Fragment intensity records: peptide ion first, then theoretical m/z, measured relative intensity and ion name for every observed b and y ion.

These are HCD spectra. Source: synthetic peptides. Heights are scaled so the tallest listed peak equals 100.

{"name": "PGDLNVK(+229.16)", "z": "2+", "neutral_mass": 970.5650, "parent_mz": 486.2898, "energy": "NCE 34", "mzs": [155.081,270.108,376.276,383.193,475.344,497.235,589.387,702.471,817.498,874.520], "intensities": [14,87,100,15,48,7,67,21,18,41], "assignment": ["b2","b3","y1","b4","y2","b5","y3","y4","y5","y6"]}

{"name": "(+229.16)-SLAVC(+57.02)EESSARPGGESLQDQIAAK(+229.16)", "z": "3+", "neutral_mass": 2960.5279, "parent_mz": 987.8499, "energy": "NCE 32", "mzs": [317.202,376.276,430.286,447.313,501.323,518.350,600.392,631.434,710.359,759.493,771.920,874.520,880.428,885.489,889.465,972.521,1018.508,1037.042,1044.515,1102.029,1166.058,1181.579,1202.694,1222.600,1231.113,1258.118,1266.632,1293.637,1323.174,1542.833], "intensities": [23,31,23,23,31,38,23,8,31,46,15,8,15,8,15,23,15,15,8,100,31,38,8,23,31,23,31,15,23,15], "assignment": ["b1","y1","b2","y2","b3","y3","b4","y4","b11++","y5","y13++","y6","b15++","y15++","b6","y17++","b7","y18++","b18++","b19++","b20++","y20++","y9","b21++","y21++","b22++","y22++","b23++","y23++","y13"]}

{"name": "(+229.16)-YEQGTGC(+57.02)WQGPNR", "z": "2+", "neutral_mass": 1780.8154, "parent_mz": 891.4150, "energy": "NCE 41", "mzs": [175.119,386.215,393.234,443.236,522.276,571.295,650.335,707.356,757.374,808.404,865.425,917.405,974.426,1025.456,1132.495,1211.535,1260.554,1389.596,1607.711], "intensities": [84,16,81,55,100,21,47,31,23,25,43,8,23,48,29,9,30,21,10], "assignment": ["y1","y3","b1","y4","b2","y5","b3","b4","y6","b5","b6","y7","y8","b7","y10","b8","y11","y12","b12"]}

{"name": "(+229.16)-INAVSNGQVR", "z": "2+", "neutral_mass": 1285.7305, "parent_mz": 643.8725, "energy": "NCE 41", "mzs": [175.119,274.187,343.254,457.297,459.267,528.334,573.310,627.403,660.342,714.435,759.411,828.478,830.448,885.499,944.491,1013.558], "intensities": [71,8,30,55,10,75,10,61,25,37,17,15,29,32,100,24], "assignment": ["y1","y2","b1","b2","y4","b3","y5","b4","y6","b5","y7","b6","y8","b7","y9","b8"]}

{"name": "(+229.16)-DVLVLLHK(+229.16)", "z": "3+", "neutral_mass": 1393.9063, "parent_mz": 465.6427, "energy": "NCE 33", "mzs": [257.171,313.713,345.197,370.255,376.276,419.789,444.266,513.335,557.350,626.419,656.418,739.503,769.502,838.571,882.586], "intensities": [86,19,6,7,56,1,20,89,64,28,100,8,59,1,14], "assignment": ["y2++","y3++","b1","y4++","y1","y5++","b2","y2","b3","y3","b4","y4","b5","y5","b6"]}

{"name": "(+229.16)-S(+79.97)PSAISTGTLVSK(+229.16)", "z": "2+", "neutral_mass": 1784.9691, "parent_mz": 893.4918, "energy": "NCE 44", "mzs": [376.276,397.169,463.308,562.376,675.460,765.375,776.508,833.529,934.577,1021.609], "intensities": [73,58,100,37,16,5,7,13,7,14], "assignment": ["y1","b1","y2","y3","y4","b5","y5","y6","y7","y8"]}

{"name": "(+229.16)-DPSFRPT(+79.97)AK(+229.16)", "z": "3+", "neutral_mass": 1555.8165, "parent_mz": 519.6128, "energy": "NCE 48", "mzs": [345.197,376.276,416.729,442.250,447.313,529.282,676.350,881.481], "intensities": [100,34,11,6,30,41,10,4], "assignment": ["b1","y1","b5++","b2","y2","b3","b4","y5"]}

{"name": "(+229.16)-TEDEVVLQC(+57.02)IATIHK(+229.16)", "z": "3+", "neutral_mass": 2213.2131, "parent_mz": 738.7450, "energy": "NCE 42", "mzs": [257.171,313.713,331.218,364.237,376.276,399.755,460.260,513.335,575.287,626.419,704.330,727.466,798.503,803.398,902.467,911.588,1015.551,1071.618,1143.609,1303.640], "intensities": [35,3,6,2,87,2,8,96,37,18,88,18,26,100,81,6,22,4,7,1], "assignment": ["y2++","y3++","b1","y4++","y1","y5++","b2","y2","b3","y3","b4","y4","y5","b5","b6","y6","b7","y7","b8","b9"]}

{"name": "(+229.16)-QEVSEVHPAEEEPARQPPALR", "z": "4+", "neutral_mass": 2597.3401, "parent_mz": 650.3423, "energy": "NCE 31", "mzs": [175.119,487.271,503.301,519.775,520.943,553.346,566.629,567.823,586.340,599.652,603.819,632.344,668.341,673.372,681.404,682.674,696.865,732.384,780.910,797.383,802.414,808.750,849.440,901.483,1038.542], "intensities": [5,2,9,22,12,2,9,4,3,5,1,5,2,2,2,1,5,7,100,7,23,2,5,35,7], "assignment": ["y1","b2","y9++","b7++","y14+++","y5","y15+++","y10++","b3","y16+++","b9++","y11++","b10++","b4","y6","b16+++","y12++","y13++","y14++","b12++","b5","b20+++","y15++","b6","b7"]}

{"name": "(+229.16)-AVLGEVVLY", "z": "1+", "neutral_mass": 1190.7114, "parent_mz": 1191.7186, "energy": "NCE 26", "mzs": [301.207,400.276,513.360,570.381,699.424,798.492,897.561,1010.645], "intensities": [4,13,17,6,37,66,100,84], "assignment": ["b1","b2","b3","b4","b5","b6","b7","b8"]}

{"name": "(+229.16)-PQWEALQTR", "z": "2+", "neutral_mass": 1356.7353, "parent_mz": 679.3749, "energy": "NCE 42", "mzs": [175.119,276.167,327.223,404.225,455.282,517.309,588.346,641.361,717.389,770.403,841.441,903.468,954.525,1031.527,1082.583], "intensities": [100,21,5,16,80,14,68,46,19,94,84,21,21,11,8], "assignment": ["y1","y2","b1","y3","b2","y4","y5","b3","y6","b4","b5","y7","b6","y8","b7"]}

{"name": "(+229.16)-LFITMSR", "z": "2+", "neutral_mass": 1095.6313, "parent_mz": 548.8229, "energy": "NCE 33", "mzs": [175.119,262.151,343.254,393.191,490.323,494.239,603.407,607.323,704.454,754.392,835.495,922.527], "intensities": [100,13,83,8,55,21,59,24,78,77,38,35], "assignment": ["y1","y2","b1","y3","b2","y4","b3","y5","b4","y6","b5","b6"]}

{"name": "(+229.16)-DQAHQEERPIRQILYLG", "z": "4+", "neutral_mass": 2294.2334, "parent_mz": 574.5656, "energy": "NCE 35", "mzs": [189.123,341.180,345.197,405.209,408.537,410.256,469.730,473.256,530.616,544.293,573.303,584.657,610.997,612.302,614.880,648.692,651.022,679.401,681.352,703.046,706.413,717.370,740.741,743.922,795.421,807.952,859.450,876.481,915.992,938.453,972.534,1072.651], "intensities": [20,10,17,7,3,1,5,18,8,29,17,3,35,3,3,99,1,7,6,100,1,1,6,8,1,16,2,4,1,3,2,2], "assignment": ["y2","b4++","b1","b5++","b8+++","y10+++","b6++","b2","b11+++","b3","b12+++","y14+++","b13+++","b8++","y10++","b14+++","y16+++","y11++","b4","b15+++","y6","b10++","b16+++","y12++","b11++","y13++","b12++","y14++","b13++","b6","b14++","y9"]}